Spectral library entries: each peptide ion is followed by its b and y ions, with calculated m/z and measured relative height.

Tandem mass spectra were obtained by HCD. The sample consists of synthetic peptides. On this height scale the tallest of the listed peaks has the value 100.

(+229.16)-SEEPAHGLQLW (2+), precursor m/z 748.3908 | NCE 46
205.10 5 y(1)
317.20 9 b(1)
440.72 15 b(6)++
446.24 28 b(2)
469.23 14 b(7)++
575.29 65 b(3)
672.34 39 b(4)
743.38 100 b(5)
880.44 1 b(6)
937.46 1 b(7)

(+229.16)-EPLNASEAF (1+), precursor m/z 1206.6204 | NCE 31
237.12 1 y(2)
359.21 100 b(1)
456.27 19 b(2)
569.35 32 b(3)
638.28 1 y(6)
683.39 64 b(4)
754.43 47 b(5)
841.46 32 b(6)
848.41 27 y(8)
970.50 64 b(7)
1041.54 36 b(8)

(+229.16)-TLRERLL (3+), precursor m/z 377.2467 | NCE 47
132.10 18 y(1)
245.19 5 y(2)
300.71 22 b(3)++
331.22 100 b(1)
343.72 8 y(5)++
401.29 14 y(3)
444.30 24 b(2)
530.33 14 y(4)
729.45 7 b(4)

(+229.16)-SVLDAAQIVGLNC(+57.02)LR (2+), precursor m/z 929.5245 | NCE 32
175.12 22 y(1)
288.20 4 y(2)
317.20 30 b(1)
416.27 39 b(2)
448.23 4 y(3)
529.35 25 b(3)
562.28 9 y(4)
644.38 100 b(4)
675.36 4 y(5)
715.42 20 b(5)
732.38 28 y(6)
786.46 24 b(6)
831.45 25 y(7)
914.51 41 b(7)
944.53 17 y(8)
1027.60 28 b(8)
1072.59 19 y(9)
1126.67 25 b(9)
1143.63 22 y(10)
1183.69 8 b(10)
1214.67 82 y(11)
1296.77 7 b(11)
1329.69 32 y(12)
1410.82 3 b(12)
1442.78 27 y(13)
1541.85 14 y(14)
1570.85 2 b(13)

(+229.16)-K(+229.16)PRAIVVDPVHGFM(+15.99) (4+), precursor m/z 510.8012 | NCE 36
166.05 29 y(1)
280.87 3 b(3)+++
294.22 3 b(1)++
313.12 7 y(2)
342.24 3 b(5)+++
352.17 2 y(6)++
370.14 3 y(3)
375.26 6 b(6)+++
408.28 6 b(7)+++
446.63 100 b(8)+++
456.31 1 b(4)++
478.98 31 b(9)+++
507.20 7 y(4)
512.00 12 b(10)+++
512.86 4 b(5)++
557.69 1 b(11)+++
562.39 13 b(6)++
576.69 3 b(12)+++
611.92 7 b(7)++
669.44 89 b(8)++
703.32 6 y(6)
717.96 19 b(9)++
767.50 18 b(10)++
818.35 2 y(7)

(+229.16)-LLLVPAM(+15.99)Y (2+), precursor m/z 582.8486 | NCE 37
182.08 3 y(1)
329.12 16 y(2)
343.25 13 b(1)
400.15 3 y(3)
456.34 37 b(2)
497.21 10 y(4)
569.42 99 b(3)
668.49 100 b(4)
765.54 3 b(5)
836.58 17 b(6)

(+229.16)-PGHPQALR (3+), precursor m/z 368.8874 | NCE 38
175.12 43 y(1)
261.16 3 b(3)++
288.20 6 y(2)
292.68 15 y(5)++
327.22 2 b(1)
359.24 41 y(3)
373.71 4 b(5)++
384.24 100 b(2)
487.30 58 y(4)
521.30 22 b(3)
584.35 40 y(5)
778.43 2 y(7)

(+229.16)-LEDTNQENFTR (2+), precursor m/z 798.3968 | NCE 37
175.12 79 y(1)
276.17 12 y(2)
343.25 39 b(1)
423.24 18 y(3)
472.30 41 b(2)
537.28 47 y(4)
587.32 100 b(3)
666.32 7 y(5)
688.37 27 b(4)
794.38 12 y(6)
802.41 36 b(5)
908.42 12 y(7)
930.47 33 b(6)
1009.47 94 y(8)
1059.52 29 b(7)
1124.50 30 y(9)
1173.56 26 b(8)
1253.54 30 y(10)
1320.63 6 b(9)

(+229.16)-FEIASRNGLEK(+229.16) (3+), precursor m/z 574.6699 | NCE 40
376.28 89 y(1)
377.24 32 b(1)
467.27 21 b(6)++
473.29 4 y(6)++
505.32 84 y(2)
506.28 100 b(2)
516.80 4 y(7)++
524.29 8 b(7)++
552.32 14 y(8)++
552.80 9 b(8)++
608.86 37 y(9)++
618.40 23 y(3)
619.37 76 b(3)
673.39 29 y(10)++
673.87 32 b(10)++
675.42 47 y(4)
690.40 62 b(4)
777.43 24 b(5)
789.47 42 y(5)
1103.64 6 y(8)
1104.60 3 b(8)
1216.72 4 y(9)
1345.76 4 y(10)
1346.73 3 b(10)

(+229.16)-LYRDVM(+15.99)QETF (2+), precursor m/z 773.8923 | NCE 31
166.09 30 y(1)
267.13 40 y(2)
343.25 30 b(1)
438.76 20 b(5)++
512.28 10 b(6)++
576.31 10 b(7)++
640.83 100 b(8)++
691.35 80 b(9)++
777.45 50 b(4)
876.51 10 b(5)
1023.55 10 b(6)
1204.53 10 y(9)
1280.65 10 b(8)